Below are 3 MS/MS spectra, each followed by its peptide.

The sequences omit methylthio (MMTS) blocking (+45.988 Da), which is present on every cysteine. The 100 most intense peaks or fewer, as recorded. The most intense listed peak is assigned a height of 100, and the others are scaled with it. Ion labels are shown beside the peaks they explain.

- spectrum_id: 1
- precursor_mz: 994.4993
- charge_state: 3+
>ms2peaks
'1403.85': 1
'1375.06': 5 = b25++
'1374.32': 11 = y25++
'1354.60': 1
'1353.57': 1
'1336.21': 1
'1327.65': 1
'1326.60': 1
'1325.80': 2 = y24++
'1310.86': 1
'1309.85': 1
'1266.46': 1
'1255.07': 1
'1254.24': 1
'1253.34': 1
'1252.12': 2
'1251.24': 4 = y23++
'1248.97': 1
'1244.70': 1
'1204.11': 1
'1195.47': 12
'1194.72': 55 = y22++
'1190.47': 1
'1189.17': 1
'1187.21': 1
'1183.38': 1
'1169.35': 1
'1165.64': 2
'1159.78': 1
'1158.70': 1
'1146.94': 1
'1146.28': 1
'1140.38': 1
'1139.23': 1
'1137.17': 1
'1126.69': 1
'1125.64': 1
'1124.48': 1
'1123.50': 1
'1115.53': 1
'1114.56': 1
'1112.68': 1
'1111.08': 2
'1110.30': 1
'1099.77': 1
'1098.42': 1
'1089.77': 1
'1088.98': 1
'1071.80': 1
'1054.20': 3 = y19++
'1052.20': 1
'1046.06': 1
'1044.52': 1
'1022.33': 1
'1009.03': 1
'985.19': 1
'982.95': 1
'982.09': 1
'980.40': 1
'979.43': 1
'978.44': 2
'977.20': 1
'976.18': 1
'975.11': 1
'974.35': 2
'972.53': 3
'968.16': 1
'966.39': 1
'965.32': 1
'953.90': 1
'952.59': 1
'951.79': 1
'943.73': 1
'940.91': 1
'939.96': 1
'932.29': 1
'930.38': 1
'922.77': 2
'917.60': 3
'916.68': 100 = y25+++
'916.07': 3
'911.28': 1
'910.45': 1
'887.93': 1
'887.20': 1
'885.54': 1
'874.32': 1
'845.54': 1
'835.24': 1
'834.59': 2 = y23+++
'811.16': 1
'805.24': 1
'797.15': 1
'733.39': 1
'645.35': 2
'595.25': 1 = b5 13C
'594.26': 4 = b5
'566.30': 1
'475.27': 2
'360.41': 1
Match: YAPCLPALQQELITKYEESLGIGPSSK
Assignment confidence: very likely, 90%
Other possibilities: none
Modified residues: only the fixed ones | Elemental formula: C133H213N31O42S2 | Theoretical neutral mass: 2980.4926 Da | Intensity explained: 65% | Bonds covered: 6 of 26 | Protein's organism: Bemisia tabaci | Measured neutral mass: 2980.476 Da

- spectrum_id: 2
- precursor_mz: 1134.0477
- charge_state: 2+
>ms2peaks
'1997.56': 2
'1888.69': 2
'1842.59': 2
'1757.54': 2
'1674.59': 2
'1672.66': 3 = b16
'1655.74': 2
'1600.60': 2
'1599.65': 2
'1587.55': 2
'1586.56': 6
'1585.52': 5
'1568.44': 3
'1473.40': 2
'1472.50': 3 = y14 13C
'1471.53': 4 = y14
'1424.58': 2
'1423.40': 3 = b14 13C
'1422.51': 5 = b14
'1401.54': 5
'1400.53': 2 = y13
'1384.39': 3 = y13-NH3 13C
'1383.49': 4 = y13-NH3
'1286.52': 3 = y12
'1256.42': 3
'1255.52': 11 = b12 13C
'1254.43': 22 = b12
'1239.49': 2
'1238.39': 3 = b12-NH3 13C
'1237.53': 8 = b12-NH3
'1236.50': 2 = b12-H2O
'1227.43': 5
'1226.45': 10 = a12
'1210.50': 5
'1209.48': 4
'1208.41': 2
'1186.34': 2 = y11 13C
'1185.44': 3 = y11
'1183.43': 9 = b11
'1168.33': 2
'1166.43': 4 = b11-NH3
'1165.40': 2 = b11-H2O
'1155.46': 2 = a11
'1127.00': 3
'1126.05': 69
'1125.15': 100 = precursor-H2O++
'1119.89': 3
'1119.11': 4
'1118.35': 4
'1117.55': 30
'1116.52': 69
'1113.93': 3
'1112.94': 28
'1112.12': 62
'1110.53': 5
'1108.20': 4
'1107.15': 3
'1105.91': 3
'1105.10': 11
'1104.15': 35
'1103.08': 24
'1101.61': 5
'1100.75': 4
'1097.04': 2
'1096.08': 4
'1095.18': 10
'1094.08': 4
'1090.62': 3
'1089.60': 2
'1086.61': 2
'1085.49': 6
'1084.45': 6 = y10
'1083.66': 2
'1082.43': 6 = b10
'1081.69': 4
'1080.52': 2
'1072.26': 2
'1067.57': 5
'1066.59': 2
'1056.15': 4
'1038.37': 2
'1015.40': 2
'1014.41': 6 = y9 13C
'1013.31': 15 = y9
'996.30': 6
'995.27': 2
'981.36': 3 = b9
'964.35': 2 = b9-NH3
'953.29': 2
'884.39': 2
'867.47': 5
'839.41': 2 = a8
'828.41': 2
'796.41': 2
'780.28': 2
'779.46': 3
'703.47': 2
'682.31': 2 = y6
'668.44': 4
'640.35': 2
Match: RPATQNQANTTAPAYSTMSTR
Assignment confidence: near certain, 99%
Other possibilities: none
Modified residues: none | Elemental formula: C92H151N31O34S | Theoretical neutral mass: 2266.0760 Da | Intensity explained: 32% | Bonds covered: 9 of 20 | Protein's organism: Bemisia tabaci | Measured neutral mass: 2266.081 Da

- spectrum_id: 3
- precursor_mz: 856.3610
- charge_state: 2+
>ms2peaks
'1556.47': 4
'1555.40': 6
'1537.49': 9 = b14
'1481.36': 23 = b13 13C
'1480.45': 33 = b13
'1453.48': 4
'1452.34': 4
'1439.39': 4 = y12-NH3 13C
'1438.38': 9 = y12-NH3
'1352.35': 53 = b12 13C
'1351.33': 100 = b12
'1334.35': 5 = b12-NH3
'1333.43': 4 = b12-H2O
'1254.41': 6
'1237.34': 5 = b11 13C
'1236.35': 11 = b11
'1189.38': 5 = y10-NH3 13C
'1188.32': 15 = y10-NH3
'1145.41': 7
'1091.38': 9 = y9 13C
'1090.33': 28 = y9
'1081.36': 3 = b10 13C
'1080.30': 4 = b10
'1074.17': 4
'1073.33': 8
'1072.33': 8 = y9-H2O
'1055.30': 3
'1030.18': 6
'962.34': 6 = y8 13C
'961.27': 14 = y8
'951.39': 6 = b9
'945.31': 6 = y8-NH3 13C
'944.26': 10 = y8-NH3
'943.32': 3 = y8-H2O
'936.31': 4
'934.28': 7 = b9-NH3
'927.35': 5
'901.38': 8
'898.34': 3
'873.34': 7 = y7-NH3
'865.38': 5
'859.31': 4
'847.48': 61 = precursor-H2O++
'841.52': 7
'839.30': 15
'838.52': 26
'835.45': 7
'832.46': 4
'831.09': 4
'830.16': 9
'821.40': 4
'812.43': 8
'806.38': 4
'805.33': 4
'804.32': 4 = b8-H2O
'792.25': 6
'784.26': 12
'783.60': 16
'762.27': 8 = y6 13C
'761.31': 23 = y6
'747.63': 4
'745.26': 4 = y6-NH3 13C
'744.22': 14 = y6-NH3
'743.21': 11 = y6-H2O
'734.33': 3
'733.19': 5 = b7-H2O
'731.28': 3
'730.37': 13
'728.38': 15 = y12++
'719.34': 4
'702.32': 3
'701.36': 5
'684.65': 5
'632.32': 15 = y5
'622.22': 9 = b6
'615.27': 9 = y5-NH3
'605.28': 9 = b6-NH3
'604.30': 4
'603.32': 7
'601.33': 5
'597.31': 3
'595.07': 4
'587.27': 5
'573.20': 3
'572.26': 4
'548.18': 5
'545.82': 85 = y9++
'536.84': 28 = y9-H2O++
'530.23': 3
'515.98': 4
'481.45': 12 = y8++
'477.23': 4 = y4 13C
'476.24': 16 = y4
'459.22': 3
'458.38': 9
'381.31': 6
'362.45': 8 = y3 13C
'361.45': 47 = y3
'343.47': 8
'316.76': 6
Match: AGQSYDEAEERDEGR
Assignment confidence: near certain, 99%
Other possibilities: none
Modified residues: none | Elemental formula: C67H102N22O31 | Theoretical neutral mass: 1710.7081 Da | Intensity explained: 70% | Bonds covered: 9 of 14 | Protein's organism: Bemisia tabaci | Measured neutral mass: 1710.707 Da

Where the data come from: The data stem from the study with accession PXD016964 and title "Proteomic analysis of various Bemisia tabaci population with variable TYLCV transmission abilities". Sample species: Bemisia tabaci. The sample: material: whole adult insects; medium: cotton seedlings. Enzymatic digestion was performed using trypsin. MS instrument: LTQ Orbitrap Velos. The fragment scans are low resolution (about ±0.5 m/z).